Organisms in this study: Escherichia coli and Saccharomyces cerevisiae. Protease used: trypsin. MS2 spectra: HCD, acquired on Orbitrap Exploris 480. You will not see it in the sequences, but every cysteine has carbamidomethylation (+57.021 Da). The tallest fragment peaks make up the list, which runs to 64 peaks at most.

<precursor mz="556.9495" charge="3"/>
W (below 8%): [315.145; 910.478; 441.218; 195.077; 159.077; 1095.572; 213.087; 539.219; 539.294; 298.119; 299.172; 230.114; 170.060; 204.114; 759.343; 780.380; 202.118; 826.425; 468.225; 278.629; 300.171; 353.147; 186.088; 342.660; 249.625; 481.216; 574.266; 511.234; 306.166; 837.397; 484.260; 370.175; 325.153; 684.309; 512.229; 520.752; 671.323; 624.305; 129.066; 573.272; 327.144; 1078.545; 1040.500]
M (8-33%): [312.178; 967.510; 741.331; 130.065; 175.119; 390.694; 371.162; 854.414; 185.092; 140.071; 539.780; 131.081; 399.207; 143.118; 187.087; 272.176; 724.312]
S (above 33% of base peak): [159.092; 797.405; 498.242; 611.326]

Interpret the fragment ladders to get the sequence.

The precursor's neutral mass is 1667.827 Da, given m/z 556.9495 and charge 3+.

In the y series, reading runs from the C-terminus and begins at water plus a proton (19.018):
y1 175.119: +156.101 = R
y2 312.178: +137.059 = H
y3 441.218: +129.040 = E
y4 498.242: +57.024 = G
y5 611.326: +113.084 = L/I
y6 797.405: +186.079 = W
y8 967.510: +170.105 = a gap, perhaps A + V, or G + L/I
y9 1095.572: +128.062 = Q
From the end of the y ladder to the whole peptide (MH+): 573.26 = a gap, left open

b ladder from the N-terminus, baseline proton = 1.007:
b2 230.114: +229.107 = a gap, perhaps Q + T
b ion 574.266: +344.152 = a gap, left open
b ion 759.343: +185.077 = a gap, perhaps A + N, or G + Q

From b 759.343, y 967.510 and the neutral mass: 57.01 = G
From b 759.343, y 797.405 and the neutral mass: 113.09 = L/I

Sequence with mass gaps: [gap 229.107][gap 344.152]QGLWLGEHR. Each L may be isoleucine.

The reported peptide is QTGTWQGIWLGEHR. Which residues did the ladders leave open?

QT weighs 229.106, for the gap of 229.107.
GTW weighs 344.148, for the gap of 344.152.
Whole peptide: calculated 1667.817 Da, measured 1667.827.

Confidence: 90%
Fragment matches: imm. W at 159.092 | y6 at 797.405 | y4 at 498.242 | y5 at 611.326 | y2 at 312.178 | y8 at 967.510 | b7-H2O at 741.331 | y1 at 175.119 | y6-NH3++ at 390.694 | b8-H2O at 854.414 | y9-NH3++ at 539.780 | internal TG-CO at 131.081 | y6++ at 399.207 | internal IW-CO at 272.176 | internal WQ at 315.145 | y3 at 441.218 | internal TG at 159.077 | y9 at 1095.572 | b2-NH3 at 213.087 | internal QGI at 299.172 | b2 at 230.114 | b7 at 759.343 | y6-NH3 at 780.380 | a2 at 202.118 | internal IW at 300.171 | internal QG at 186.088 | y4++ at 249.625 | y4-NH3 at 481.216 | b5 at 574.266 | y5++ at 306.166 | y8++ at 484.260 | b4-H2O at 370.175 | b6-H2O at 684.309 | y9-NH3 at 1078.545 | b9-H2O at 1040.500